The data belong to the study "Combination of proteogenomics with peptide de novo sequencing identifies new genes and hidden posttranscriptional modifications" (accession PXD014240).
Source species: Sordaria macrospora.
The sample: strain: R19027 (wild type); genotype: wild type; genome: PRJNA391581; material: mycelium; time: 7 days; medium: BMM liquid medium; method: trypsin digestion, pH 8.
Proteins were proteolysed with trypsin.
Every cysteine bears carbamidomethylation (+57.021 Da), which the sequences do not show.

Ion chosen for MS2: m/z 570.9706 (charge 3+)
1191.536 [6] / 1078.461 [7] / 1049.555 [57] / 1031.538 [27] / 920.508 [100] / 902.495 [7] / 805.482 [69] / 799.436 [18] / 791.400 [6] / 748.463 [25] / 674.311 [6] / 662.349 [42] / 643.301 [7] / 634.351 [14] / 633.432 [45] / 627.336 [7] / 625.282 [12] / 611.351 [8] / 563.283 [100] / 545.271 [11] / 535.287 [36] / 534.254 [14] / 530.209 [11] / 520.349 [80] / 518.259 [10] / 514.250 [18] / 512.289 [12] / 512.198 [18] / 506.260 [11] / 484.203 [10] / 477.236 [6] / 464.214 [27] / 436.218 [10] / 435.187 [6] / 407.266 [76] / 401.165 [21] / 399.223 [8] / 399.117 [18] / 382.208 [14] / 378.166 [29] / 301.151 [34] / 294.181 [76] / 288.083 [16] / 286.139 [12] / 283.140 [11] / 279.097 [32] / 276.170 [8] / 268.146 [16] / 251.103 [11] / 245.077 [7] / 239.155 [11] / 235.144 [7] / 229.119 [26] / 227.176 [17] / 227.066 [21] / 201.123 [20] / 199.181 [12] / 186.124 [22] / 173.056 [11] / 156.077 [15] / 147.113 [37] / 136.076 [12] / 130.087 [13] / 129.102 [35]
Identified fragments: 129.102 y1-18, 130.087 y1-17, 136.076 imm Y, 147.113 y1, 173.056 int. DG, 186.124 b2, 199.181 int. II-28, 201.123 int. VE-28, 227.066 int. ED-18, 227.176 int. II, 229.119 int. VE, 245.077 int. ED, 251.103 int. DY-28, 276.170 y2-18, 279.097 int. DY, 283.140 b3-18, 286.139 int. GDI, 288.083 int. DGD, 294.181 y2, 301.151 b3, 378.166 int. DYV, 399.223 int. GDII, 401.165 int. VEDG, 407.266 y3, 436.218 a4, 464.214 b4, 477.236 int. DYVV, 506.260 int. KDYV, 520.349 y4, 535.287 a5, 545.271 b5-18, 563.283 b5, 633.432 y5, 634.351 a6, 662.349 b6, 748.463 y6, 791.400 b7, 805.482 y7, 902.495 y8-18, 920.508 y8, 1031.538 y9-18, 1049.555 y9, 1078.461 b10
Peptide: GKDYVVEDGDIILFK 99%
Modifications: none | Formula: C79H123N17O25 | Calculated monoisotopic mass: 1709.8876 Da | Matched intensity: 84% | Source protein: Obg-like ATPase 1 (SMACR_04940, A0A8S8ZFH1) | Location: 582-596 | Species: Sordaria macrospora | Residues whose order the peaks leave open: G1-K2